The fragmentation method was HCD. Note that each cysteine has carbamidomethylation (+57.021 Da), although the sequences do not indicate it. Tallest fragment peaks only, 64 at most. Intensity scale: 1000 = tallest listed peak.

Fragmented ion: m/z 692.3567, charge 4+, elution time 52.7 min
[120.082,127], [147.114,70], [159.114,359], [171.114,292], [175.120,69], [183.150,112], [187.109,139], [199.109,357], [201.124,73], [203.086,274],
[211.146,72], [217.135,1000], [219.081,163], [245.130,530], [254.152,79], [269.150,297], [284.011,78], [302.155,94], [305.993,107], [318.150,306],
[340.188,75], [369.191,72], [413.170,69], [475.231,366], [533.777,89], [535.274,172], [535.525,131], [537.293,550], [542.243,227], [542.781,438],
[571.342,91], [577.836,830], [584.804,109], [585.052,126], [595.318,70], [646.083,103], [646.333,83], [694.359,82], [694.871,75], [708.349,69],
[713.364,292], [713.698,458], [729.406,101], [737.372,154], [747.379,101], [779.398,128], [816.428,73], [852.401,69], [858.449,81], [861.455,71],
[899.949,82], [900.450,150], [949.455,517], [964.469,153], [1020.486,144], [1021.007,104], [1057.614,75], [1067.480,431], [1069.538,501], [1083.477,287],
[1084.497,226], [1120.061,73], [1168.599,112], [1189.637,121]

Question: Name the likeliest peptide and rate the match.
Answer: SVPFPTPLEAEIAHGSLAPDAEPHQR
Match probability: 0.99

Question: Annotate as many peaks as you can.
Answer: 120.082: immonium F, 159.114: a2, 175.120: y1, 187.109: b2, 269.150: y4^2+, 340.188: internal PLE, 369.191: y6^2+, 413.170: internal PDAE, 475.231: y8^2+, 537.293: y4, 713.364: y20^3+, 713.698: y20^3+ isotope, 737.372: y6, 779.398: y22^3+, 852.401: y7, 899.949: y17^2+, 900.450: y17^2+ isotope, 949.455: y8, 964.469: y18^2+, 1020.486: y9, 1021.007: y19^2+, 1069.538: y20^2+, 1120.061: y21^2+, 1168.599: b11

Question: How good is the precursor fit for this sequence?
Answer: The mass error is +7.4 ppm, as the calculated m/z is 692.3516.

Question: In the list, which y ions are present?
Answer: y1, y4, y6, y7, y8, y9, y17, y18, y19, y20, y21 and y22.

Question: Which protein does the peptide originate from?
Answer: EKC/KEOPS complex subunit LAGE3 (LAGE3, Q14657), residues 66 to 91.